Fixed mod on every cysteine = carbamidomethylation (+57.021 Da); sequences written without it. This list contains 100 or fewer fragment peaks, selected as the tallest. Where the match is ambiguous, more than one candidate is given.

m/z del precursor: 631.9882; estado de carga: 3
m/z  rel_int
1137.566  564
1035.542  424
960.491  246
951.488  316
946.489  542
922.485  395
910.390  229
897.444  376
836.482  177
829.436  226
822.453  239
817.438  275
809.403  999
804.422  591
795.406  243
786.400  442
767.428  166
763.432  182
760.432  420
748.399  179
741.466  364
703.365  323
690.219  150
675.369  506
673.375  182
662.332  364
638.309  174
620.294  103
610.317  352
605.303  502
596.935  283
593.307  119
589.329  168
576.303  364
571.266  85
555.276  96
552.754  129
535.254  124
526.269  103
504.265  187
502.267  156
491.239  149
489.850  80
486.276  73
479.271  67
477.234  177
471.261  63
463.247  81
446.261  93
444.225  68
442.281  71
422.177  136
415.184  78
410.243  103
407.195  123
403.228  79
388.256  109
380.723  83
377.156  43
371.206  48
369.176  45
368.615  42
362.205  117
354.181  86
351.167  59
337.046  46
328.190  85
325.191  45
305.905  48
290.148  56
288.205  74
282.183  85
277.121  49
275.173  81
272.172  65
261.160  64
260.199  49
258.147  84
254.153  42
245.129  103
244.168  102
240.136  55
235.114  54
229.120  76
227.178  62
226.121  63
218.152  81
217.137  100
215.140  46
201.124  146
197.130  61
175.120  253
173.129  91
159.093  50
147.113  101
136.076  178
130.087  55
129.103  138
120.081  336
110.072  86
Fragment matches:
120.081 imm. F
129.103 y1-H2O
130.087 y1-NH3
147.113 y1
258.147 y2-NH3
275.173 y2
328.190 b3
362.205 y3
477.234 y4
576.303 y5
675.369 y6
786.400 y7-H2O
804.422 y7
951.488 y8
Sequences that fit:
1. LVDLSSQAEFEVVDSQK	99%
Chemical formula: C82H132N20O31 | Precursor error: +3.2 ppm | Backbone bonds with an ion: 9 of 16 | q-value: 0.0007 | Order not shown by the fragments: L1-D3, L4-E9

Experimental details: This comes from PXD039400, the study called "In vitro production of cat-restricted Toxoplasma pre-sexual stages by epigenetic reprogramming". The study covers Homo sapiens and Toxoplasma gondii RH. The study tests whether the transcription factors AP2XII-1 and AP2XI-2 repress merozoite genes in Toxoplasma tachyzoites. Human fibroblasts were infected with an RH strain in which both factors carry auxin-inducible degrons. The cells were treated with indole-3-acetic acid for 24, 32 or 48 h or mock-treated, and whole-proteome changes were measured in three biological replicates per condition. Conditions of this sample: strain: RH AP2XII-1 mAID / AP2XI-2 mAID; material: infected human foreskin fibroblast cells; genotype: AP2XII-1 and AP2XI-2 conditional double knockdown (auxin-inducible degron); treatment: indole-3-acetic acid (AP2 depletion); time: 48 h; medium: DMEM with 10% fetal bovine serum. Peptides were produced with trypsin as the protease. Measured on Q Exactive HF.